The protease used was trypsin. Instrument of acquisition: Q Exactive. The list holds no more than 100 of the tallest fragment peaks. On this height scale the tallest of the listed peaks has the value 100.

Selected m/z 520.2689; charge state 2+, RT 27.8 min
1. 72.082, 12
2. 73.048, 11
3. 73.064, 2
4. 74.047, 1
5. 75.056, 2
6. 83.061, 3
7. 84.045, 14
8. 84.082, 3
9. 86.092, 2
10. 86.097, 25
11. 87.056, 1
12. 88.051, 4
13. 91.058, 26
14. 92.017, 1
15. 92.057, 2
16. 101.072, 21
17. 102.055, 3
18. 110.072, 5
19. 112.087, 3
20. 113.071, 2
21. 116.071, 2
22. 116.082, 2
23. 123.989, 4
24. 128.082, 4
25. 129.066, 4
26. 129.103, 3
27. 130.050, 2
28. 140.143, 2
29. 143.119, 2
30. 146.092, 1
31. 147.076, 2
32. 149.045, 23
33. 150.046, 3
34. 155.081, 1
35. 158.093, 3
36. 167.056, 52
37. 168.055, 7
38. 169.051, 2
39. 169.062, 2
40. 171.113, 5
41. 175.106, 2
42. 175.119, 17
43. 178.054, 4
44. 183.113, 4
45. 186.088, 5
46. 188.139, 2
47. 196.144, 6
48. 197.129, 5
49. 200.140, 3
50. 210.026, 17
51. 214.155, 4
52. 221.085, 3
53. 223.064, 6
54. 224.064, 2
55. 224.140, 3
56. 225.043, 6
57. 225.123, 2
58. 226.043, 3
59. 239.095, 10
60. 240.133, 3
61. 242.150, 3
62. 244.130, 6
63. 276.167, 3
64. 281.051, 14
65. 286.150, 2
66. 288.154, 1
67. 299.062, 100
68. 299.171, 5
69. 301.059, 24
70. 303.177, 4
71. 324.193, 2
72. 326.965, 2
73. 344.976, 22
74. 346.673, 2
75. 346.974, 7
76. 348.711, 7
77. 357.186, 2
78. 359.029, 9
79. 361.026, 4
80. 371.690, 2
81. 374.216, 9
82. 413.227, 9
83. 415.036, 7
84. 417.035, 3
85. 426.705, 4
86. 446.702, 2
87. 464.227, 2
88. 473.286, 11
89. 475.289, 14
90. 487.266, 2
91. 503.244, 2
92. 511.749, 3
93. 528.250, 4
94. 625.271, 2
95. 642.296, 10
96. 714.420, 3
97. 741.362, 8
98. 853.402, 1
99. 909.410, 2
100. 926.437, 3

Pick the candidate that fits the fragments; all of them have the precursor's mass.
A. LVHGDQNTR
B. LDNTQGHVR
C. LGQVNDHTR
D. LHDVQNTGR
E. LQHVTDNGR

Chosen: C (LGQVNDHTR).

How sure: confident, 99%
Ion assignments: y1 175.119 | y2 276.167 | y3 413.227 | y4 528.250 | y5 642.296 | y6 741.362 | y8 926.437 | b2 171.113 | b3 299.171 | y1-NH3 158.093 | y5-NH3 625.271 | y7-NH3 2+ 426.705 | y8-NH3 909.410 | a2 143.119 | parent-NH3 2+ 511.749 | imm(V) 72.082 | imm(Q-NH3) 84.045 | imm(L/I) 86.097 | imm(N) 87.056 | imm(Q) 101.072 | imm(H) 110.072 | imm(R-NH3) 112.087